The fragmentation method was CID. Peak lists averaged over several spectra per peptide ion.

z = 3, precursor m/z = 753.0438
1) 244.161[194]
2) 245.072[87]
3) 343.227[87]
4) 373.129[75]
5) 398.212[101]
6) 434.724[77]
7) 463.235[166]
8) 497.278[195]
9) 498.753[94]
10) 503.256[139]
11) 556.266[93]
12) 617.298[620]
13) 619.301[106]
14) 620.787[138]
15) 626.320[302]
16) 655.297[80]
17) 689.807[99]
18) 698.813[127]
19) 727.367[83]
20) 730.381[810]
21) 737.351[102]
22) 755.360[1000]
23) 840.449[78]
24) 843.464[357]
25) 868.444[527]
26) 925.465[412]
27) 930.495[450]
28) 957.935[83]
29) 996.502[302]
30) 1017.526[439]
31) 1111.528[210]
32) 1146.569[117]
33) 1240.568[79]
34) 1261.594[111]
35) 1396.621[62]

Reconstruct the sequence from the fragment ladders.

The 3+ precursor at m/z 753.0438 corresponds to a neutral mass of 2256.110 Da.

Take water plus a proton (19.018) as the start and read the y series from the C-terminus:
y2 244.161: +225.143 = a gap that may be K + P (this step gives no order)
y3 343.227: +99.066 = V
y 503.256: +160.029 = a gap that may be C + G (this step gives no order)
y 617.298: +114.042 = N
y 730.381: +113.083 = L/I
y 843.464: +113.083 = L/I
y 930.495: +87.031 = S
y 1017.526: +87.031 = S
y 1146.569: +129.043 = E
y 1261.594: +115.025 = D
The whole peptide (MH+) lies 995.52 above the last y ion, matching an unresolved gap

b series read N-terminus first; origin at a proton (1.007):
b 398.212: +397.205 = an unresolved gap
b 497.278: +99.066 = V
b 626.320: +129.042 = E
b 755.360: +129.040 = E
b 868.444: +113.084 = L/I
b 925.465: +57.021 = G
b 996.502: +71.037 = A
b 1111.528: +115.026 = D
b 1240.568: +129.040 = E

So far the sequence reads [gap 397.205]VEELGADESSLLN[gap 160.029]V[gap 225.143], with masses in place of the unread parts. I and L are not distinguished.

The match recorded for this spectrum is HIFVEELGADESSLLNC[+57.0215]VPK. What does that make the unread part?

397.205: HIF, 397.211 by calculation
160.029: C[+57.0215], 160.031 by calculation
225.143: PK, 225.148 by calculation
The peptide's calculated mass is 2256.110 Da.

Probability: 99%
Fragment assignments: 244.161 -> y2; 245.072 -> DE internal; 343.227 -> y3; 373.129 -> GADE internal; 398.212 -> b3; 434.724 -> b7^2; 463.235 -> b8^2; 497.278 -> b4; 498.753 -> b9^2; 503.256 -> y4; 556.266 -> b10^2; 617.298 -> y5; 620.787 -> b11^2; 626.320 -> b5; 655.297 -> b12-H2O^2; 698.813 -> b13-H2O^2; 727.367 -> a6; 730.381 -> y6; 737.351 -> b6-H2O; 755.360 -> b6; 840.449 -> a7; 843.464 -> y7; 868.444 -> b7; 925.465 -> b8; 930.495 -> y8; 957.935 -> b17^2; 996.502 -> b9; 1017.526 -> y9; 1111.528 -> b10; 1146.569 -> y10; 1240.568 -> b11; 1261.594 -> y11; 1396.621 -> b13-H2O